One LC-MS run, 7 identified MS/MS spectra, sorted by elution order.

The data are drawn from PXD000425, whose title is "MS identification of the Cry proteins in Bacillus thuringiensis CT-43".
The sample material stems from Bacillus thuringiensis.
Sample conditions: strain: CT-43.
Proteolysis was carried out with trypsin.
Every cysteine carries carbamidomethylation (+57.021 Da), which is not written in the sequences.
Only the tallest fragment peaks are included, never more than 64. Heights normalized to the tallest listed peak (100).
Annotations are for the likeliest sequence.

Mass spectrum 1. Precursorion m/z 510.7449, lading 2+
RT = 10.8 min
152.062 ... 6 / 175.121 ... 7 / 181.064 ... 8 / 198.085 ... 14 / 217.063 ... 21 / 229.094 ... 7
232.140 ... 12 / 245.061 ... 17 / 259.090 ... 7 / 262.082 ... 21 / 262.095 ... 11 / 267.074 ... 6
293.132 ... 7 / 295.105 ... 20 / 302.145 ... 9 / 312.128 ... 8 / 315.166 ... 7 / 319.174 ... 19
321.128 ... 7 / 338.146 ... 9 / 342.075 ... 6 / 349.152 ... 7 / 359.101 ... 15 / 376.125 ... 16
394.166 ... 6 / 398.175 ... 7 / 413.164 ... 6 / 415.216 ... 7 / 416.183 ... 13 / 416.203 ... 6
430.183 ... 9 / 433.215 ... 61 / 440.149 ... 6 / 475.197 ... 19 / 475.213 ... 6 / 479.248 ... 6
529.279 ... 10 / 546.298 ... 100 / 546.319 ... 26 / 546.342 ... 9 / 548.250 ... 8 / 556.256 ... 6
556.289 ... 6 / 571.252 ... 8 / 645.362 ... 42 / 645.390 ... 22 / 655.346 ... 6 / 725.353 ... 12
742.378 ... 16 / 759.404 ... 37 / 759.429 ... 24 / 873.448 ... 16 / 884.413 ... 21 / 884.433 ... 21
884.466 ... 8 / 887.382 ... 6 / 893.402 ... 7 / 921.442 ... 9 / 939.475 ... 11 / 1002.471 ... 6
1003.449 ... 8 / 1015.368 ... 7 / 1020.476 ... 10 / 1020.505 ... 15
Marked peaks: {"175.121": "y1", "232.140": "y2", "319.174": "y3", "433.215": "y4", "546.298": "y5", "645.362": "y6", "759.404": "y7", "873.448": "y8", "262.082": "b2", "376.125": "b3", "475.197": "b4", "302.145": "y3-NH3", "416.183": "y4-NH3", "529.279": "y5-NH3", "742.378": "y7-NH3", "198.085": "b2-CH4SO", "245.061": "b2-NH3", "312.128": "b3-CH4SO", "359.101": "b3-NH3", "571.252": "b5-NH3", "725.353": "b7-CH4SO", "229.094": "internal NN", "315.166": "internal LNS"}
Match: M(+15.99)NNVLNSGR (0.99)
Precursor error: -6.4 ppm
Order taken from the database: none

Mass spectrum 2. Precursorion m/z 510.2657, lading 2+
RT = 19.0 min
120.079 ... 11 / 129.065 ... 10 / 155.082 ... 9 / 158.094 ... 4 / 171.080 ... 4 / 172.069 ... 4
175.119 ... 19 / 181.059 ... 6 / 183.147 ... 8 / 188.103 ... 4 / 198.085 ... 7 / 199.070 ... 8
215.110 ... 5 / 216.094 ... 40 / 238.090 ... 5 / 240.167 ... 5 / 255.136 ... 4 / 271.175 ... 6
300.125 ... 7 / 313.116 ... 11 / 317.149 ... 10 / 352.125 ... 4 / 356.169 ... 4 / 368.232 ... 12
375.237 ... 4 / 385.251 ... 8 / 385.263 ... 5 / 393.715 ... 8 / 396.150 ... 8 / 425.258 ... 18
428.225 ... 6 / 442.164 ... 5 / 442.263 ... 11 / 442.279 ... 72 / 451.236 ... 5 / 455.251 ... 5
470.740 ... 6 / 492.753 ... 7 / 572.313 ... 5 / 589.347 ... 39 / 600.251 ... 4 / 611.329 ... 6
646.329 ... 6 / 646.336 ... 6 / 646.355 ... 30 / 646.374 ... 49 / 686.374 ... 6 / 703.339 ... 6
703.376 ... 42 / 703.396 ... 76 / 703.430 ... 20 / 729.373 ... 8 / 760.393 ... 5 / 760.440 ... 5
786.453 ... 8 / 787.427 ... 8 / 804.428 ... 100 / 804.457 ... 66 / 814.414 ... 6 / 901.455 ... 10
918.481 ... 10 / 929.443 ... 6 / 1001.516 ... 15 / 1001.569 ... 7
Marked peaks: {"175.119": "y1", "385.251": "y3", "442.279": "y4", "589.347": "y5", "646.374": "y6", "703.396": "y7", "804.428": "y8", "918.481": "y9", "216.094": "b2", "317.149": "b3", "158.094": "y1-NH3", "271.175": "y2-NH3", "368.232": "y3-NH3", "425.258": "y4-NH3", "572.313": "y5-NH3", "686.374": "y7-NH3", "393.715": "y8-H2O^2+", "901.455": "y9-NH3", "451.236": "y9-NH3^2+", "198.085": "b2-H2O", "199.070": "b2-NH3", "188.103": "a2", "155.082": "internal GP", "120.079": "F immonium"}
Match: TNTGGFGPIR (0.99)
Precursor error: -2.7 ppm
Order taken from the database: P8-I9

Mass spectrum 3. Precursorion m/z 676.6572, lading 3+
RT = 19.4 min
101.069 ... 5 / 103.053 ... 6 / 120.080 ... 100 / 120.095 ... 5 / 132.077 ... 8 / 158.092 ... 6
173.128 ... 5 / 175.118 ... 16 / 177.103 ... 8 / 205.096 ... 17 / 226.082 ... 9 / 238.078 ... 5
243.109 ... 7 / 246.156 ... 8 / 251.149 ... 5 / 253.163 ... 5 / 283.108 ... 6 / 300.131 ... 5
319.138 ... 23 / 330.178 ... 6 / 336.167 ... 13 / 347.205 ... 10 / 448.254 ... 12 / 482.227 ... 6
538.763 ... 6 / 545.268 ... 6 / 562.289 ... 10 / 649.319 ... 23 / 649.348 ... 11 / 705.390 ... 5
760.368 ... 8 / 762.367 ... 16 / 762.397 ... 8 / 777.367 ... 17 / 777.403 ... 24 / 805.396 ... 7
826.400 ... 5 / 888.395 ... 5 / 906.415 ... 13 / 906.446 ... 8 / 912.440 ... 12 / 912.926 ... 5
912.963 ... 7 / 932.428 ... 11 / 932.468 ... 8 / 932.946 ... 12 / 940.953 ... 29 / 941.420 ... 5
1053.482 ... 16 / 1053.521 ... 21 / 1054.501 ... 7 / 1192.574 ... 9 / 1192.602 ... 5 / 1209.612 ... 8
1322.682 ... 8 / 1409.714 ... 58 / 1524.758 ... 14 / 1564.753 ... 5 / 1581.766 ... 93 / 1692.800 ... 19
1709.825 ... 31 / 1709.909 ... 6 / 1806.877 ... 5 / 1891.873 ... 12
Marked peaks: {"175.118": "y1", "246.156": "y2", "347.205": "y3", "448.254": "y4", "562.289": "y5", "649.319": "y6", "906.415": "y8", "1053.482": "y9", "1209.612": "y10", "1322.682": "y11", "1409.714": "y12", "1524.758": "y13", "1581.766": "y14", "1709.825": "y15", "912.440": "y16^2+", "940.953": "y17^2+", "205.096": "b2", "319.138": "b3", "158.092": "y1-NH3", "330.178": "y3-NH3", "545.268": "y5-NH3", "760.368": "y7-NH3", "1192.574": "y10-NH3", "1564.753": "y14-NH3", "1692.800": "y15-NH3", "932.428": "y17-NH3^2+", "177.103": "a2", "243.109": "internal NQ", "300.131": "internal GNQ", "101.069": "Q immonium", "120.080": "F immonium"}
Match: FGNQGDSLRFEQSNTTAR (0.99)
Precursor error: +2.0 ppm
Order taken from the database: E11-Q12

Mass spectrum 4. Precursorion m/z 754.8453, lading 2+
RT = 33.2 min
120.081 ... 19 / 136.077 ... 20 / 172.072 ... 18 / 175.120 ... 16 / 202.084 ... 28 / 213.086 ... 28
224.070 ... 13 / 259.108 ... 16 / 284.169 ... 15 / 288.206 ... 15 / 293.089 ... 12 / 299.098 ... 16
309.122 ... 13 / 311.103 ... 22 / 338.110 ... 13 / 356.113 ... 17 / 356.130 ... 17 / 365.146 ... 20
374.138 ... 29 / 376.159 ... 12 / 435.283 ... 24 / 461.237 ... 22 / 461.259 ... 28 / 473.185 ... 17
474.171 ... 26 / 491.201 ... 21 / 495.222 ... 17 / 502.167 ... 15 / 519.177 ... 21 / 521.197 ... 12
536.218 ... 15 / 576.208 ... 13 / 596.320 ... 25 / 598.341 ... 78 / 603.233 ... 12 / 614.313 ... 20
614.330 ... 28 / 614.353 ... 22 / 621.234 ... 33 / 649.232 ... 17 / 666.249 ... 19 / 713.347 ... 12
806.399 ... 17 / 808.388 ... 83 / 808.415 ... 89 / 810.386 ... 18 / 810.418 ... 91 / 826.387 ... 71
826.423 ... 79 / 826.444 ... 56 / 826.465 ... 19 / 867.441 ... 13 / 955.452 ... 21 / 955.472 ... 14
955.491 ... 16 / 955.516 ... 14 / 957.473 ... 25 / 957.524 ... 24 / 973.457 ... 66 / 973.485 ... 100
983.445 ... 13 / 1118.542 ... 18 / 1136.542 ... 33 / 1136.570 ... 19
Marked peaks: {"175.120": "y1", "288.206": "y2", "614.330": "y4", "826.423": "y6", "973.485": "y7", "1136.542": "y8", "172.072": "b2", "259.108": "b3", "536.218": "b5", "596.320": "y4-H2O", "808.388": "y6-H2O", "955.472": "y7-H2O", "1118.542": "y8-H2O", "519.177": "b5-NH3", "666.249": "b6-NH3", "365.146": "internal SNY", "120.081": "F immonium", "136.077": "Y immonium"}
Match: GNSNYFPDYYIR (0.99)
Precursor error: +1.9 ppm
Order taken from the database: G1-N2, P7-D8

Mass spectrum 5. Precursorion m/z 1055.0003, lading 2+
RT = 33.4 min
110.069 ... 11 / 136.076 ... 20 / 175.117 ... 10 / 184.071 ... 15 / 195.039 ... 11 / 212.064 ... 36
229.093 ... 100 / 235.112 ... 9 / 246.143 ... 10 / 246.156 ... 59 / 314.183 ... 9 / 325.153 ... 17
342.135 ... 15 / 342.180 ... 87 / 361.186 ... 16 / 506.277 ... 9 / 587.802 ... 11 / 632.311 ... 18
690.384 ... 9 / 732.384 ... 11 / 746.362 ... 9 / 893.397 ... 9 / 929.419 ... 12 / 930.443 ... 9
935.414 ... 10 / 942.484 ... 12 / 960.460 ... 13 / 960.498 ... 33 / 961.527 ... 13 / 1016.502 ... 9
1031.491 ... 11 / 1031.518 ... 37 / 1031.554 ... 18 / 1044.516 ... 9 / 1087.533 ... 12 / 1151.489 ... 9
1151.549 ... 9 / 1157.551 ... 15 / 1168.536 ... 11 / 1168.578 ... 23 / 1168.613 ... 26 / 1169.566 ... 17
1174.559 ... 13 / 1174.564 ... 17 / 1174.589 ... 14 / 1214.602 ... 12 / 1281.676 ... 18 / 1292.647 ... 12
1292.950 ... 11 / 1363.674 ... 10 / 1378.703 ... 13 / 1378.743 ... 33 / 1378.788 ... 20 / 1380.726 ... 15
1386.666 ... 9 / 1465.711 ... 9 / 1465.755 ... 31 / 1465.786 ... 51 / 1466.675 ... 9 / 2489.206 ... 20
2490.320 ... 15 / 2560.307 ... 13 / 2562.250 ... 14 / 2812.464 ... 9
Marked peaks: {"175.117": "y1", "246.156": "y2", "361.186": "y3", "632.311": "y5", "746.362": "y6", "1174.559": "y9", "235.112": "b2", "935.414": "b8", "1157.551": "y9-NH3", "929.419": "y15-NH3^2+", "136.076": "Y immonium"}
Match: AYQQSLEDWLENRDDAR (0.90)
Precursor error: +14.3 ppm
Order taken from the database: A1-Y2, Q3-D8, W9-E11, R13-D14

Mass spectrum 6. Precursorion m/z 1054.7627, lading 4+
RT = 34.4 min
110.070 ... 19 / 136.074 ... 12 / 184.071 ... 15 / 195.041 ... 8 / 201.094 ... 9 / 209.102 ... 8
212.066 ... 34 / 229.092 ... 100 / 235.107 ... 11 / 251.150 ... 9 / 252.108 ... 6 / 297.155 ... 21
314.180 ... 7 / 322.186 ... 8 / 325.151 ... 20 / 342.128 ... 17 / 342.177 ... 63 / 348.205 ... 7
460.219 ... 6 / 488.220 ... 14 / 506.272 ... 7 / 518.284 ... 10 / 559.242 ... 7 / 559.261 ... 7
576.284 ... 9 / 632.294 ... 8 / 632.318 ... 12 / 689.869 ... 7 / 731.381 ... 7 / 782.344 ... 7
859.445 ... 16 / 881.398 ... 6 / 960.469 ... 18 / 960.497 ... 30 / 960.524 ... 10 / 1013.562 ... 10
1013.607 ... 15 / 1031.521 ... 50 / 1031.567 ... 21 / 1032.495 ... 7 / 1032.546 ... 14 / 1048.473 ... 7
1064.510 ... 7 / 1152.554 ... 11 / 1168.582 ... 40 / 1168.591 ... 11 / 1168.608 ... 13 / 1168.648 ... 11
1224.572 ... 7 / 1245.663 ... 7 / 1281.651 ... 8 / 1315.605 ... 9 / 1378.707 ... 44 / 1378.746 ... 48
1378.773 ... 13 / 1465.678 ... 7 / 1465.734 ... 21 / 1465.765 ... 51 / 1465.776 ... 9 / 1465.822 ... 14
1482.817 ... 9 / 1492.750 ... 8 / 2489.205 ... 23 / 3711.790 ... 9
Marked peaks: {"632.318": "y5", "731.381": "y6", "859.445": "y7", "960.497": "y8", "1031.521": "y9", "1168.582": "y10", "1281.651": "y11", "1378.707": "y12", "689.869": "y12^2+", "1465.765": "y13", "2489.205": "y22", "1152.554": "y31^3+", "3711.790": "y34", "229.092": "b2", "342.177": "b3", "576.284": "b5", "212.066": "b2-NH3", "325.151": "b3-NH3", "488.220": "b4-NH3", "559.242": "b5-NH3", "314.180": "a3", "209.102": "internal HA", "235.107": "internal YA", "251.150": "internal IH", "322.186": "internal HLA", "342.128": "internal PED", "348.205": "internal PIH", "110.070": "H immonium", "136.074": "Y immonium"}
Match: NNIYAANENGTMIHLAPEDYTGFTISPIHATQVNNQTR (0.90)
Precursor error: +3.3 ppm
Order taken from the database: A6-N7, E8-A16, P17-I25, N34-R38

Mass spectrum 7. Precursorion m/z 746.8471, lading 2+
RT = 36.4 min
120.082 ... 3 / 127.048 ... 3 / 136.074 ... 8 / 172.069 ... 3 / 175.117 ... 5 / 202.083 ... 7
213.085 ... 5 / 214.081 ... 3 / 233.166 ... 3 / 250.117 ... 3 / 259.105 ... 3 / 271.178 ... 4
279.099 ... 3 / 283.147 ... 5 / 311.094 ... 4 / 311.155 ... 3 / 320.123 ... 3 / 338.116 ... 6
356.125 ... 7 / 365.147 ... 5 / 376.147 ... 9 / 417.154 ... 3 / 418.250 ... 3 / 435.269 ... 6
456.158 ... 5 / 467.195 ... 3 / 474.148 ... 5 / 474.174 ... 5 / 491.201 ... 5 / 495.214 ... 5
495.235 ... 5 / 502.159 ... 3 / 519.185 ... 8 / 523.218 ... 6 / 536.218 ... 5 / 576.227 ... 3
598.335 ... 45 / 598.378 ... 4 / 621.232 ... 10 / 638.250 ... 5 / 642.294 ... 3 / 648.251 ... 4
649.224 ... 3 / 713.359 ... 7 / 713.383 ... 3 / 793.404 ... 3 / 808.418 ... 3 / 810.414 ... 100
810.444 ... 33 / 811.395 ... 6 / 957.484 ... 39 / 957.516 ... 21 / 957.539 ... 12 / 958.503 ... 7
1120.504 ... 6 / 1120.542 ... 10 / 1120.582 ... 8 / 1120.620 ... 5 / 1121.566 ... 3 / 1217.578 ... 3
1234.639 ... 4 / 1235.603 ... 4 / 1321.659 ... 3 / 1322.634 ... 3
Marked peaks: {"175.117": "y1", "435.269": "y3", "598.335": "y4", "713.359": "y5", "810.414": "y6", "957.484": "y7", "1120.542": "y8", "172.069": "b2", "259.105": "b3", "536.218": "b5", "271.178": "y2-NH3", "418.250": "y3-NH3", "1217.578": "y9-NH3", "356.125": "b4-NH3", "519.185": "b5-NH3", "202.083": "internal NS", "213.085": "internal PD", "279.099": "internal DY", "365.147": "internal SNY", "376.147": "internal PDY", "523.218": "internal YFPD", "120.082": "F immonium", "136.074": "Y immonium"}
Match: GNSNYFPDYFIR (0.99)
Precursor error: +0.9 ppm
Order taken from the database: G1-N2, F10-I11